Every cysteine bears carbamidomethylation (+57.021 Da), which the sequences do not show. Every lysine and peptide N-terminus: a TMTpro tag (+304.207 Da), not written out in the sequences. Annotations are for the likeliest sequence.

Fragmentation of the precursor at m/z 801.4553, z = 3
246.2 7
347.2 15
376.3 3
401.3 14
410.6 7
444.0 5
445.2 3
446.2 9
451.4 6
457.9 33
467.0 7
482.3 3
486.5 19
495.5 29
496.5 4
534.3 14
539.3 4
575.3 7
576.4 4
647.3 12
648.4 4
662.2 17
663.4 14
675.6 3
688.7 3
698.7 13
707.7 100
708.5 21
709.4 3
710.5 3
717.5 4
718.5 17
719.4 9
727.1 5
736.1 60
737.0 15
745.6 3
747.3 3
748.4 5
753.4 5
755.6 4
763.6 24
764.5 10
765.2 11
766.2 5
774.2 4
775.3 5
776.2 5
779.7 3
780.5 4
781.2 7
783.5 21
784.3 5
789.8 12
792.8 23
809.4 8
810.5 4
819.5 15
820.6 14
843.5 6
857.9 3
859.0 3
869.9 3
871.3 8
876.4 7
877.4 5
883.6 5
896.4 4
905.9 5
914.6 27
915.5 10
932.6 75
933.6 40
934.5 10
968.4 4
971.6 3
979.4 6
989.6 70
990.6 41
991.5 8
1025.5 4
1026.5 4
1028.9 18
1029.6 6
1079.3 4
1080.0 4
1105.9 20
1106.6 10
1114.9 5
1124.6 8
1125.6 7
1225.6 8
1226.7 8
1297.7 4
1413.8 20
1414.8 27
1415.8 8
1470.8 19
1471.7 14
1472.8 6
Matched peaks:
- 246.2: y2
- 347.2: y3
- 446.2: y4
- 575.3: y5
- 662.2: y6
- 876.4: y8
- 1470.8: y14
- 736.1: y14²⁺
- 792.8: y15²⁺
- 376.3: b1
- 534.3: b3
- 647.3: b4
- 718.5: b5
- 819.5: b6
- 932.6: b7
- 871.3: b15²⁺
- 1028.9: b18²⁺
- 783.5: y15-H2O²⁺
- 495.5: y9²⁺ or b8²⁺
- 707.7: y13²⁺ or b12²⁺
- 914.6: b7-H2O or b16²⁺
- 989.6: y9 or b8
- 1413.8: y13 or b12
- 576.4: y5 iso1
- 648.4: b4 iso1
- 719.4: b5 iso1
- 877.4: y8 iso1
- 933.6: b7 iso1
- 1471.7: y14 iso1
Ranked matches:
1. ASALATIGPPTELITSEVTAR	0.99
Modifications: only the fixed ones; Error: +2.2 ppm; Cleavages seen: 12 of 20; Protein: Collagen alpha-1(XIV) chain (Col14a1, A6HRH1); Position in protein: 348-368; Protein's organism: Rattus norvegicus; Precursor neutral mass: 2401.344 Da; Order not fixed by the main ion series: S2-A3, G8-L13, I14-T15, A20-R21

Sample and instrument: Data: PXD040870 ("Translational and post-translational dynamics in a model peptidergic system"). This sample is of Rattus norvegicus origin. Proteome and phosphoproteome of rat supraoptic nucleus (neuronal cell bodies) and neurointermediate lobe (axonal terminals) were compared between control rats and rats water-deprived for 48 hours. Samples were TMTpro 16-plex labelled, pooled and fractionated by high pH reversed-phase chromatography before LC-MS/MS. The sample: strain: Sprague Dawley; material: supraoptic nucleus (neuronal cell bodies); group: treatments mixed within TMT plex: control and 48 h water deprivation; fraction: 13. The digestion used trypsin. Peptides were fragmented with CID and the spectra were recorded on Orbitrap Fusion Lumos. Low-resolution MS/MS; allow 0.5 m/z on fragment masses.